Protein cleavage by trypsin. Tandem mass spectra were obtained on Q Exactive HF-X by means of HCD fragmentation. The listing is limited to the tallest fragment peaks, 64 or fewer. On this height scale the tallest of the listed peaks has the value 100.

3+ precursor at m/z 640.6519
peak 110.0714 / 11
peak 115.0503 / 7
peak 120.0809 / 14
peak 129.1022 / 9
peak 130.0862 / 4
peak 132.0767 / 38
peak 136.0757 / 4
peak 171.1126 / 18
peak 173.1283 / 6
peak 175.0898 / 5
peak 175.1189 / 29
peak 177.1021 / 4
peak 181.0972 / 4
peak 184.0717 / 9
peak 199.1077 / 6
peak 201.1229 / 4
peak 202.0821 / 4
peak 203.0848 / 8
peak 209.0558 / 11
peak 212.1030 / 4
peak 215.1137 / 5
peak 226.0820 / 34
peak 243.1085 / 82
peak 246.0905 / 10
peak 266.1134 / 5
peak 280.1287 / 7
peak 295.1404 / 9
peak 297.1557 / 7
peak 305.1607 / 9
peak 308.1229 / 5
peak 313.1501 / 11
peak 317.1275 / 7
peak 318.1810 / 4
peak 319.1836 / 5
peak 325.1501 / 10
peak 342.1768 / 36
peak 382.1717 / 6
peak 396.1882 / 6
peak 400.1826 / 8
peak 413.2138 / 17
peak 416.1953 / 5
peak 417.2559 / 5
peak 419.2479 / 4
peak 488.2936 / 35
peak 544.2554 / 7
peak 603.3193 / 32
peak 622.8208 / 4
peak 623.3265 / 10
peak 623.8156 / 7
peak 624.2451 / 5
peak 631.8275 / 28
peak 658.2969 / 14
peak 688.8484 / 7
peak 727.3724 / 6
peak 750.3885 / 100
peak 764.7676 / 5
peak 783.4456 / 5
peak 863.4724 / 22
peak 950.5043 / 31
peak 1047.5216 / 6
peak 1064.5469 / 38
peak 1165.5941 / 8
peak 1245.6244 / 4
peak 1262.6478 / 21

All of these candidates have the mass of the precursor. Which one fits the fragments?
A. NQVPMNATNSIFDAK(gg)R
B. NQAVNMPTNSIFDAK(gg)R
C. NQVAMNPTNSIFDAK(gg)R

Choice C, NQVAMNPTNSIFDAK(gg)R.

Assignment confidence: 0.99
Peak assignments: y1 = 175.1189; y2 = 417.2559; y3 = 488.2936; y4 = 603.3193; y5 = 750.3885; y6 = 863.4724; y7 = 950.5043; y8 = 1064.5469; y9 = 1165.5941; y10 = 1262.6478; y10^2+ = 631.8275; y11^2+ = 688.8484; b2 = 243.1085; b3 = 342.1768; b4 = 413.2138; b5 = 544.2554; b6 = 658.2969; y8-NH3 = 1047.5216; y10-NH3 = 1245.6244; y10-H2O^2+ = 622.8208; b2-NH3 = 226.0820; b3-NH3 = 325.1501; b4-NH3 = 396.1882; a2 = 215.1137; internal VA = 171.1126; internal SI-CO = 173.1283; internal AM-CO = 175.0898; internal PT-H2O = 181.0972; internal NS-H2O = 184.0717; internal PT = 199.1077; internal SI = 201.1229; internal NS = 202.0821; internal AM = 203.0848; internal NP = 212.1030; internal MN = 246.0905; internal NPT-H2O = 295.1404; internal NPT = 313.1501; internal AMN = 317.1275; internal PTNS = 400.1826; internal VAMN = 416.1953; immonium F = 120.0809